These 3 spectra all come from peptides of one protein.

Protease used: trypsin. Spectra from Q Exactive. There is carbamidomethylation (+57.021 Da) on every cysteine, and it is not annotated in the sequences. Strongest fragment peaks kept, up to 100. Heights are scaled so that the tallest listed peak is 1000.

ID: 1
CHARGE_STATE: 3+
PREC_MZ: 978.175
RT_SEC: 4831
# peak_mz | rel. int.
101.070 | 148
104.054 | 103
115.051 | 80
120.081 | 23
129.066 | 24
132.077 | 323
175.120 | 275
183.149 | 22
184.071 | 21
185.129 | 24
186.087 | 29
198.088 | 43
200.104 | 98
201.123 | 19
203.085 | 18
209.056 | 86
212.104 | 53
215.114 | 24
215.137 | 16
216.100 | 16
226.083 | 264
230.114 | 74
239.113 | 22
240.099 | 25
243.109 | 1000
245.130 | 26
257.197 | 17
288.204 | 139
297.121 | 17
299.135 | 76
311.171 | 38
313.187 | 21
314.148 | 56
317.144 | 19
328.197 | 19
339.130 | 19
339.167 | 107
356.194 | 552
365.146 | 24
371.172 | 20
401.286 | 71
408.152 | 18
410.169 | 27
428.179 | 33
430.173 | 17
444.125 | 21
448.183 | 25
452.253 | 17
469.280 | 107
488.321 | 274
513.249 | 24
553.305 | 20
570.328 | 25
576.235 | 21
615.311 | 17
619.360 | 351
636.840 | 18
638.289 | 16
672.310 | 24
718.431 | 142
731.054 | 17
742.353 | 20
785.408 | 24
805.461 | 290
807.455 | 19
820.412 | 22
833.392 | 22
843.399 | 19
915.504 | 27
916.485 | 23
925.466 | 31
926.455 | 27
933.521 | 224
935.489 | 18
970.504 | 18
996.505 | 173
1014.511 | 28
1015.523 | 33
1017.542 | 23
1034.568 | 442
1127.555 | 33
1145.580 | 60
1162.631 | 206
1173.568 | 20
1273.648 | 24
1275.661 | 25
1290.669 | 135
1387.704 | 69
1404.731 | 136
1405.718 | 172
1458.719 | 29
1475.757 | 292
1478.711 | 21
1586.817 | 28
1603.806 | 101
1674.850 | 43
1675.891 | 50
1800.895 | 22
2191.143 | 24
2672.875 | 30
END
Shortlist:
#1 NQILTQSGTAMLAQANQQTQSVMSLLR - high, 99%
Peak annotations: 101.070: immonium Q; 104.054: immonium M; 175.120: y1; 185.129: internal LA; 186.087: internal AN; 198.088: internal QS-H2O; 200.104: internal AQ; 201.123: internal SL; 203.085: internal AM; 212.104: internal TQ-H2O; 215.114: a2; 215.137: internal LT; 216.100: internal QS; 226.083: b2-NH3; 230.114: internal TQ; 243.109: b2; 245.130: internal ML; 288.204: y2; 299.135: internal TQS-H2O; 313.187: internal LAQ; 314.148: internal QAN; 317.144: internal TQS; 328.197: a3; 339.167: b3-NH3; 356.194: b3; 401.286: y3; 452.253: b4-NH3; 469.280: b4; 488.321: y4; 553.305: b5-NH3; 570.328: b5; 619.360: y5; 636.840: y11-H2O(2+); 718.431: y6; 785.408: b7; 805.461: y7; 915.504: y8-H2O; 916.485: y8-NH3; 925.466: b9-H2O; 926.455: b9-NH3; 933.521: y8; 996.505: b10-H2O; 1014.511: b10; 1015.523: b10 13C; 1017.542: y9-NH3; 1034.568: y9; 1127.555: b11-H2O; 1145.580: b11; 1162.631: y10; 1173.568: y22-NH3(2+); 1273.648: y11-NH3; 1290.669: y11; 1387.704: y12-NH3; 1404.731: y12; 1458.719: y13-NH3; 1475.757: y13; 1586.817: y14-NH3; 1603.806: y14; 1674.850: y15

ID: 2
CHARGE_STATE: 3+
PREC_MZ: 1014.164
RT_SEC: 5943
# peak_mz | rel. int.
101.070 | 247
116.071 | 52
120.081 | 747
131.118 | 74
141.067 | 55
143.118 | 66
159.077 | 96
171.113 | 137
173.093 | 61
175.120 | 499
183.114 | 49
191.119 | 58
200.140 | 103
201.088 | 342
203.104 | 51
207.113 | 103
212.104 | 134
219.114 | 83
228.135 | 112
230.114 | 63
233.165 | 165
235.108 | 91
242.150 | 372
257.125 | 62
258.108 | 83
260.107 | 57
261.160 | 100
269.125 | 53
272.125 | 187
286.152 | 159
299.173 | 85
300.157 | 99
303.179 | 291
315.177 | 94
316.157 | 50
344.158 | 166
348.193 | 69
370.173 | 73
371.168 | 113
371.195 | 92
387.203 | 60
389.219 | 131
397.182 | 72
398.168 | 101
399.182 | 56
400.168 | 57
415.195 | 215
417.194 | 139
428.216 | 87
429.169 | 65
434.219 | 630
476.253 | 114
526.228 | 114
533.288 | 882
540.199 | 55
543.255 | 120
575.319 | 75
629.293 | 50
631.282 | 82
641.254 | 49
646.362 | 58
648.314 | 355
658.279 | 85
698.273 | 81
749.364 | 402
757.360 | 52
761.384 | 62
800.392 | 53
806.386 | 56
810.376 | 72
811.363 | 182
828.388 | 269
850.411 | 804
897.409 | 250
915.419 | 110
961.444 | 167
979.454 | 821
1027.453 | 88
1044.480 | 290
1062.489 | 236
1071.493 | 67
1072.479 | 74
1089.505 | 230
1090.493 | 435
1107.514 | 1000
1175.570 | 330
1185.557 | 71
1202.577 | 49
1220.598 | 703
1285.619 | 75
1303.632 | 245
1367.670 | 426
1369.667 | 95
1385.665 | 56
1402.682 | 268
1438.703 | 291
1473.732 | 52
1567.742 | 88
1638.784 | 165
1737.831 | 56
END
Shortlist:
#1 ASANAQDGISFIQVAEAFLQETTDVMQR - high, 99%
Peak annotations: 101.070: immonium Q; 120.081: immonium F; 141.067: b2-H2O; 143.118: internal GI-CO; 159.077: b2; 171.113: internal GI; 173.093: internal AE-CO; 175.120: y1; 191.119: internal AF-CO; 200.140: internal QV-CO; 201.088: internal AE; 203.104: internal TT; 207.113: internal SF-CO; 212.104: b3-H2O; 219.114: internal AF; 228.135: internal QV; 230.114: b3; 233.165: internal FI-CO; 235.108: internal SF; 242.150: internal IQ; 257.125: internal ANA; 258.108: internal QE; 260.107: internal MQ; 261.160: internal FI; 272.125: internal AEA; 286.152: y2-NH3; 299.173: internal QVA; 300.157: internal VAE; 303.179: y2; 344.158: b4; 348.193: internal ISF; 371.195: internal LQE; 387.203: a5; 389.219: internal FIQ; 397.182: b5-H2O; 398.168: b5-NH3; 415.195: b5; 417.194: y3-NH3; 428.216: internal QVAE; 434.219: y3; 476.253: internal SFIQ; 526.228: b6-NH3; 533.288: y4; 543.255: b6; 641.254: b7-NH3; 648.314: y5; 658.279: b7; 698.273: b8-NH3; 749.364: y6; 800.392: a9; 810.376: b9-H2O; 811.363: b9-NH3; 828.388: b9; 850.411: y7; 897.409: b10-H2O; 915.419: b10; 961.444: y8-H2O; 979.454: y8; 1044.480: b11-H2O; 1062.489: b11; 1089.505: y9-H2O; 1090.493: y9-NH3; 1107.514: y9; 1175.570: b12; 1202.577: y10-H2O; 1220.598: y10; 1285.619: b13-H2O; 1303.632: b13; 1367.670: y11; 1385.665: b14-NH3; 1438.703: y12; 1473.732: b15; 1567.742: y13; 1638.784: y14

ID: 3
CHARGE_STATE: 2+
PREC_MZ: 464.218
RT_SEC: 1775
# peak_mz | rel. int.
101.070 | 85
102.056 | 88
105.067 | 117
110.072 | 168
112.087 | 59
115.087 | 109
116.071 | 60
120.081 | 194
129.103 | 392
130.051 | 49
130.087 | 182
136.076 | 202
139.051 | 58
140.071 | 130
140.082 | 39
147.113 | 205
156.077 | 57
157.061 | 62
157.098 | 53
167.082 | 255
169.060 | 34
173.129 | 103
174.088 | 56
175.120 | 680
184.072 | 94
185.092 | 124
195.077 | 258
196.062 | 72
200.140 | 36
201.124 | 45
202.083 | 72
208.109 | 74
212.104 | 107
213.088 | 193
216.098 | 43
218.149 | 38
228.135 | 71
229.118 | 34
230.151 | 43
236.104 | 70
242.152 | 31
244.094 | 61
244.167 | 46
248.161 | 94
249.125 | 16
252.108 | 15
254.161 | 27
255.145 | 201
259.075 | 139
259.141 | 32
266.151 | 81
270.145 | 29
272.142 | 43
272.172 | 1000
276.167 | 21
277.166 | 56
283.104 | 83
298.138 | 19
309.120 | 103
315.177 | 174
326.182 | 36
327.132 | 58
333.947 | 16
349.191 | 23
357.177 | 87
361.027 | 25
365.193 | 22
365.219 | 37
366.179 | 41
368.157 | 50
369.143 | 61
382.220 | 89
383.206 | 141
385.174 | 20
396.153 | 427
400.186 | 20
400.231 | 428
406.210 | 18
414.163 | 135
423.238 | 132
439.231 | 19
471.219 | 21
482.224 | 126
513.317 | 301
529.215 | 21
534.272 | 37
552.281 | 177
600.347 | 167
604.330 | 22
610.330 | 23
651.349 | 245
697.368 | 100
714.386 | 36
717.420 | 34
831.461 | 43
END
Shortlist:
#1 EM(ox)VEFTR - high, 99%
Peak annotations: 102.056: a1; 112.087: immonium R-NH3; 120.081: immonium F; 175.120: y1; 213.088: b2-CH4SO; 259.075: b2-H2O; 259.141: y2-NH3; 276.167: y2; 326.182: y5(2+); 406.210: y3-NH3; 423.238: y3; 534.272: y4-H2O; 552.281: y4; 651.349: y5

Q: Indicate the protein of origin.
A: Flagellin (HMPREF9195_01236, A0AA87NQR5, Treponema medium).

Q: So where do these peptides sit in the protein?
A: ASANAQDGISFIQVAEAFLQETTDVMQR (62-89), EMVEFTR (253-259), NQILTQSGTAMLAQANQQTQSVMSLLR (260-286).

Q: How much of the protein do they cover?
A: A total of 62 of 286 residues (22%).